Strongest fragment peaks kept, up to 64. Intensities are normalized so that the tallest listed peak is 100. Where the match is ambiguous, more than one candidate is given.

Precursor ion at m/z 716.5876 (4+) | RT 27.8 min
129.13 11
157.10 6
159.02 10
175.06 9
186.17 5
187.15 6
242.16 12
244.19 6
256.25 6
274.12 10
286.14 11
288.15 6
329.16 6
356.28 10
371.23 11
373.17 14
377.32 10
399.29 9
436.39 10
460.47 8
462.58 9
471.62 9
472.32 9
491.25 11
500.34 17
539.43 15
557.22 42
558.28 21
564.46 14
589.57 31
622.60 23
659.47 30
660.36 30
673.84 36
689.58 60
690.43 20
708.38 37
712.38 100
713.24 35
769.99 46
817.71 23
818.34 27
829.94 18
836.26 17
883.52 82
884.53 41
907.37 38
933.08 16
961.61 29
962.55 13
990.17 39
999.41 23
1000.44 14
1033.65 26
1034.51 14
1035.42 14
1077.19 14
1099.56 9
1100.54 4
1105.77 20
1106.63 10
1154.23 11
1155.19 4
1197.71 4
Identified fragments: y1 +R = 175.06; y3 +MA = 377.32; y9^2 = 564.46; y13^2 = 818.34; y14^2 +M = 883.52; y14^3 = 589.57; y15^2 +V = 933.08; y15^3 = 622.60; y16^2 +G = 961.61; y17^2 +G = 990.17; y17^3 = 660.36; y18^2 +S = 1033.65; y19^2 +S = 1077.19; y20^2 +G = 1105.77; y21^2 +P = 1154.23; y21^3 = 769.99; y22^2 +S = 1197.71; b2 +RS = 244.19; b3 +E = 373.17; b3^2 = 187.15; b5 +PS = 557.22; b10^2 = 471.62; b11 +G = 999.41; b11^2 = 500.34; b23^3 = 829.94; y1-18 = 157.10; b21-18^2 = 1099.56; a1 = 129.13; b7^2 or b3-17 = 356.28; y18^3 or y11^2 = 689.58; p-18^4 = 712.38; b5 iso1 = 558.28; b11 iso1 = 1000.44
Top candidate: RSEPSPGSSGGVMEQHLVQHDRDMAR [99%]
Mods: none | Elemental formula: C115H187N41O41S2 | Theoretical neutral mass: 2862.3250 Da | Explained intensity: 62% | Source protein: Potassium/sodium hyperpolarization-activated cyclic nucleotide-gated channel 3 (Hcn3, O88705) | Species: Mus musculus | Order not fixed by the main ion series: R1-S2, E14-L17, V18-D23, M24-A25

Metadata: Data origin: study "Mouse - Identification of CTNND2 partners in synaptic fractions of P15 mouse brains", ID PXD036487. The material is from Mus musculus. Digestion protease: trypsin. Acquired on Orbitrap Fusion with HCD. Expect fragment mass errors of up to 0.5 m/z.